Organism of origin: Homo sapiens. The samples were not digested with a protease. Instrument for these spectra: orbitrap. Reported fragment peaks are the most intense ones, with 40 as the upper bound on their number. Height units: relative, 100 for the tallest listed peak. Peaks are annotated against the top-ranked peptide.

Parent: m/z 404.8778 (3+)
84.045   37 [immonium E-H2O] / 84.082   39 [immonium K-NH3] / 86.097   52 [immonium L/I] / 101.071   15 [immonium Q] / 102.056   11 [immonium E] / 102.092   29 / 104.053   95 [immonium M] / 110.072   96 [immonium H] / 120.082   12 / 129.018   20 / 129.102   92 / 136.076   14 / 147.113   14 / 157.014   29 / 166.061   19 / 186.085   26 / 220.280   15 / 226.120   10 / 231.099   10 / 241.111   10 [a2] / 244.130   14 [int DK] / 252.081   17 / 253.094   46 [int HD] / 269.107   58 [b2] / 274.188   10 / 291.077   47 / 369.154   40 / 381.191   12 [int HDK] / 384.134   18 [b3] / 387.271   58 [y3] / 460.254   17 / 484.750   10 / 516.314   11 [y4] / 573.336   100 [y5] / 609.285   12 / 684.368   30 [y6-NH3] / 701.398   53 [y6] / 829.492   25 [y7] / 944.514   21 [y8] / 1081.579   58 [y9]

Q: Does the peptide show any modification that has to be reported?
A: No modifications to list.

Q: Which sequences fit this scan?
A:
- MHDKQGEVRL 99%